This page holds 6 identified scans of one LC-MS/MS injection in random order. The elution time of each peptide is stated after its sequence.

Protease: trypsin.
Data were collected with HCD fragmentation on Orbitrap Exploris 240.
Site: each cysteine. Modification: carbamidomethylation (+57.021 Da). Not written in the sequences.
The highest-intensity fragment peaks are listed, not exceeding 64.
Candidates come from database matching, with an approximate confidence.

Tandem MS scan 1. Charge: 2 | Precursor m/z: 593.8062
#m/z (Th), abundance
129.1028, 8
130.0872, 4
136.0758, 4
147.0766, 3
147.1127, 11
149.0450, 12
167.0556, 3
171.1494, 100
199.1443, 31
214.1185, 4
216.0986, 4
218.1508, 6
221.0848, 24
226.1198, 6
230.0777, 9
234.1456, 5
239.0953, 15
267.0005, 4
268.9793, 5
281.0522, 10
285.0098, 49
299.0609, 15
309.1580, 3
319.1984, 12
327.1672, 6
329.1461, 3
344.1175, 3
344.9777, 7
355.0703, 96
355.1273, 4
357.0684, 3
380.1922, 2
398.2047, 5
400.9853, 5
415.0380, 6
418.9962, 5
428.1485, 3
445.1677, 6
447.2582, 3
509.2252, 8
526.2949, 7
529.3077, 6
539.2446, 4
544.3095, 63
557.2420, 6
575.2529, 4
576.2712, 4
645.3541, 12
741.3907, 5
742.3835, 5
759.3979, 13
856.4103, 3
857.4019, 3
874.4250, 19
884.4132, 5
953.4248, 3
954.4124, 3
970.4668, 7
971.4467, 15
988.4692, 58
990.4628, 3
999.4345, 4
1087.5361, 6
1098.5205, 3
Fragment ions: {"129.10": "y1-H2O", "130.09": "y1-NH3", "147.11": "y1", "171.15": "a2", "199.14": "b2", "214.12": "int(VN)", "216.10": "int(NT)", "218.15": "y2", "226.12": "int(PQ)", "230.08": "int(ND)", "309.16": "int(TPQ-H2O)", "319.20": "y3", "327.17": "int(TPQ)", "329.15": "int(VND)", "344.12": "int(NDN)", "398.20": "int(PQTA)", "445.17": "int(NDNT)", "447.26": "y4", "526.29": "y5-H2O", "544.31": "y5", "645.35": "y6", "741.39": "y7-H2O", "759.40": "y7", "856.41": "y8-H2O", "857.40": "y8-NH3", "874.43": "y8", "970.47": "y9-H2O", "971.45": "y9-NH3", "988.47": "y9", "1087.54": "y10"}
Top hit: VVNDNTPQTAK [99%]
Eluted at 7.5 min

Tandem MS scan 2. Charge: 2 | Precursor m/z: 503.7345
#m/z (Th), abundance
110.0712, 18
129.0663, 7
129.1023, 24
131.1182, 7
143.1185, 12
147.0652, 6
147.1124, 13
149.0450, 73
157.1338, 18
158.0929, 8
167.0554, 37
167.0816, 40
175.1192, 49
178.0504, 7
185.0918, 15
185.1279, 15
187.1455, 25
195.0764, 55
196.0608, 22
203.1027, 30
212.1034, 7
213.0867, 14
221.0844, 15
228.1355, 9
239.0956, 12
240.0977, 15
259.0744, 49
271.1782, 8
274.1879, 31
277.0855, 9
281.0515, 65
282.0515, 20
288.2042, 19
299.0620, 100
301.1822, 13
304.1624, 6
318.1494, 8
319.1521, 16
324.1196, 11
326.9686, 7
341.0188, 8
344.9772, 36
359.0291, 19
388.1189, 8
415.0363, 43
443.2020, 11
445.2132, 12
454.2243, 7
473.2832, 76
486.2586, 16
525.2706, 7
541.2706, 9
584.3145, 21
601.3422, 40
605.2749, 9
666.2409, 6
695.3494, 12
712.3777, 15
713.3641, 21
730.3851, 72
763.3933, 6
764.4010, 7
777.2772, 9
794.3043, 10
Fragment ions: {"158.09": "y1-NH3", "175.12": "y1", "213.09": "b2-CH4SO", "259.07": "b2-H2O", "271.18": "y2-NH3", "277.09": "b2", "288.20": "y2", "388.12": "b3-H2O", "473.28": "y4", "584.31": "y5-NH3", "601.34": "y5", "712.38": "y6-H2O", "713.36": "y6-NH3", "730.39": "y6"}
Top hit: EM(+15.99)EQGQIR [99%]
Eluted at 7.8 min

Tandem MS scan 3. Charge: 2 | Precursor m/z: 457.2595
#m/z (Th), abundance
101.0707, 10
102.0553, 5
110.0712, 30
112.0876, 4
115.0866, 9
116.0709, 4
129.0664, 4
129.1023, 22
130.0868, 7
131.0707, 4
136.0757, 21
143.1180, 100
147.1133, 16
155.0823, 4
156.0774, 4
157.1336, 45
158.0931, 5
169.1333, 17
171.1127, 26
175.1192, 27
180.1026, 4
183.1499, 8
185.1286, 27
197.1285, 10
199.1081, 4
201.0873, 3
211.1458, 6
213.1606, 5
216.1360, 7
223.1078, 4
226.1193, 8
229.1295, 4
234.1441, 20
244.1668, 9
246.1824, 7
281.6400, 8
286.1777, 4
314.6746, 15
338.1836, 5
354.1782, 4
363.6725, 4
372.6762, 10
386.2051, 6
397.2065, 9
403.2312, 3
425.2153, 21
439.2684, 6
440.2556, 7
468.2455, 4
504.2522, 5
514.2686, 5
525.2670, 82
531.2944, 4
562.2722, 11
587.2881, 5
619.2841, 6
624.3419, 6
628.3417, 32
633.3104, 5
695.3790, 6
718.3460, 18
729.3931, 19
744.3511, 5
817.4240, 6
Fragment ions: {"101.07": "imm(Q)", "129.10": "y1-H2O", "130.09": "y1-NH3", "147.11": "y1", "157.13": "a2", "185.13": "b2", "286.18": "b3", "314.67": "y5²⁺", "354.18": "int(PQQ)", "386.21": "y3-NH3", "403.23": "y3", "514.27": "y4-NH3", "531.29": "y4", "628.34": "y5", "729.39": "y6"}
Top hit: ALTPQQQK [99%]
Eluted at 7.8 min

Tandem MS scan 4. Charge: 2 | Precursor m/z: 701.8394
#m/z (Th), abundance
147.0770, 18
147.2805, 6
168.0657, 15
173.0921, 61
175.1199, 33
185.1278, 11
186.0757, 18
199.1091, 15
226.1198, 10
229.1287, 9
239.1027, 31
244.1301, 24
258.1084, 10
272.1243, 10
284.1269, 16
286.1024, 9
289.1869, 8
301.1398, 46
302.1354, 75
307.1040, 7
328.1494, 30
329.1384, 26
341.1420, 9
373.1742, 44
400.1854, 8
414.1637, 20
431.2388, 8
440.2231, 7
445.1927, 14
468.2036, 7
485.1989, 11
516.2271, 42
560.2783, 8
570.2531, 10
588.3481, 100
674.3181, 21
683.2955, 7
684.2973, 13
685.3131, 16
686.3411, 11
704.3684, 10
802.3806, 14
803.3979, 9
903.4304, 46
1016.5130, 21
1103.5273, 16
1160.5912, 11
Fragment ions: {"175.12": "y1", "431.24": "y3", "560.28": "y4", "674.32": "y5", "802.38": "y6", "903.43": "y7", "1016.51": "y8", "1103.53": "y9"}
Top hit: GANGSLTQNEQQR [99%]
Eluted at 9.4 min

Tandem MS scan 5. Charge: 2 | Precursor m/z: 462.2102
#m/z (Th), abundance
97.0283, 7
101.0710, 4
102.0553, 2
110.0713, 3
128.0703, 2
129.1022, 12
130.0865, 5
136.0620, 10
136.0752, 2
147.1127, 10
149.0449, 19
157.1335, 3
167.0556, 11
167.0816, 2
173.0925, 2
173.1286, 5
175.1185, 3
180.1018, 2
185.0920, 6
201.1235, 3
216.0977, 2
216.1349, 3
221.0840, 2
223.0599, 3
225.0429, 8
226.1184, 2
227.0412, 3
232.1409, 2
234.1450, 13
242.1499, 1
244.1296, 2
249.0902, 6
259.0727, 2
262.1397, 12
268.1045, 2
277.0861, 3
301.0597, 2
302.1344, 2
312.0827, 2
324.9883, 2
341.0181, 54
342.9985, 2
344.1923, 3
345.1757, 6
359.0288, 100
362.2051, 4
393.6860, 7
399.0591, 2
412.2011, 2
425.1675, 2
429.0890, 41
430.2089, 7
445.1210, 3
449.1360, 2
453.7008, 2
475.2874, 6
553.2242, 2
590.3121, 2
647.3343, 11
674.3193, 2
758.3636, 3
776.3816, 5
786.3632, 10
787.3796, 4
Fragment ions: {"101.07": "imm(Q)", "102.06": "imm(E)", "129.10": "y1-H2O", "130.09": "y1-NH3", "147.11": "y1", "216.13": "y2-H2O", "234.15": "y2", "249.09": "a2", "259.07": "b2-H2O", "277.09": "b2", "344.19": "y3-H2O", "345.18": "y3-NH3", "362.21": "y3", "430.21": "parent-CH4SO²⁺", "449.14": "b4", "453.70": "parent-NH3²⁺", "475.29": "y4", "590.31": "y5", "647.33": "y6", "758.36": "y7-H2O", "776.38": "y7"}
Top hit: M(+15.99)EGDLQSK [99%]
Eluted at 6.9 min

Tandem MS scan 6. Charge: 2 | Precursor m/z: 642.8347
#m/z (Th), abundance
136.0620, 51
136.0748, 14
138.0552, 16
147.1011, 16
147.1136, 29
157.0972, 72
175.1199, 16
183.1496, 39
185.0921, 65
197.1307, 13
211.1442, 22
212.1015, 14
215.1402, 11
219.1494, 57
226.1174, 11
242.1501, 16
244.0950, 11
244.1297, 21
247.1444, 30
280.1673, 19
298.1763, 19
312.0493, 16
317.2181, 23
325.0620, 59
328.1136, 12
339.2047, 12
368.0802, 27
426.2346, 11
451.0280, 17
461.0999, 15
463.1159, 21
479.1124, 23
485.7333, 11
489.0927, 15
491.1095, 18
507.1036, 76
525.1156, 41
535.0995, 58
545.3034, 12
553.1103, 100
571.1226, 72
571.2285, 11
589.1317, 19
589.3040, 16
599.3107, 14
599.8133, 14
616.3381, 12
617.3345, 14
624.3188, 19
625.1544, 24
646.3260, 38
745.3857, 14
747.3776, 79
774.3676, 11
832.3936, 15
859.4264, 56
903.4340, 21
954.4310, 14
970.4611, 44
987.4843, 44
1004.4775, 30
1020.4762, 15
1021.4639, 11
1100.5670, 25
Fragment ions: {"147.11": "y1", "157.10": "a2", "185.09": "b2", "280.17": "b3-H2O", "298.18": "b3", "317.22": "y3", "339.20": "int(PIQ)", "426.23": "b4", "485.73": "y9-NH3²⁺", "545.30": "y5", "599.31": "y11²⁺", "599.81": "y11²⁺+i", "616.34": "y6", "745.39": "y7", "859.43": "y8", "970.46": "y9-NH3", "987.48": "y9", "1100.57": "y10"}
Top hit: SPIQNEANNGLK [99%]
Eluted at 14.3 min